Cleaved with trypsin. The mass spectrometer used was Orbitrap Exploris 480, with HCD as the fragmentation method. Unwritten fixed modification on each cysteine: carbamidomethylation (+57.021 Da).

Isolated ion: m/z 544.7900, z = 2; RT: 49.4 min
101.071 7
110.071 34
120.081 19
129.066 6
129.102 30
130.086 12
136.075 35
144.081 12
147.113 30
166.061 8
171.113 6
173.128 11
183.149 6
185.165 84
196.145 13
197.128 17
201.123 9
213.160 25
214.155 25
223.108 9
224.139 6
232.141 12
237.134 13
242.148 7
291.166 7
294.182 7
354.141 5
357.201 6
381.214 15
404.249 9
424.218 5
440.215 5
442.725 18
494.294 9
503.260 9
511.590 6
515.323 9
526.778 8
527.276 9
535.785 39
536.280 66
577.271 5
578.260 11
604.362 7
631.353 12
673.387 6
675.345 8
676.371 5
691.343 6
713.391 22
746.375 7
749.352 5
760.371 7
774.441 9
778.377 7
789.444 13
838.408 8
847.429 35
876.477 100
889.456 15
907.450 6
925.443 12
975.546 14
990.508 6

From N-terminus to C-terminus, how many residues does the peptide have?
Residues: 9.

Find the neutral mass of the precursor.
1087.565 Da = 2 × (m/z − 1.00728).

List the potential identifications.
- QITDHISFK, probability 99%

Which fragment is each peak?
m/z 101.07: a(1)
m/z 110.07: Imm-H
m/z 120.08: Imm-F
m/z 129.10: y(1)-H2O
m/z 130.09: y(1)-NH3
m/z 147.11: y(1)
m/z 214.16: a(2)
m/z 224.14: b(2)-H2O
m/z 242.15: b(2)
m/z 294.18: y(2)
m/z 354.14: int TDH
m/z 381.21: y(3)
m/z 424.22: y(7)++
m/z 440.22: b(4)-H2O
m/z 494.29: y(4)
m/z 535.79: precursor-H2O++
m/z 536.28: precursor-NH3++
m/z 577.27: b(5)-H2O
m/z 578.26: b(5)-NH3
m/z 631.35: y(5)
m/z 691.34: b(6)-NH3
m/z 746.38: y(6)
m/z 778.38: b(7)-NH3
m/z 847.43: y(7)
m/z 925.44: b(8)-NH3
Looks chimeric with: IVSGQSIIGSK [z=2] - b(2) 213.16, y(3) 291.17, y(4) 404.25, y(6) 604.36, y(8) 789.44, y(9) 876.48, y(10) 975.55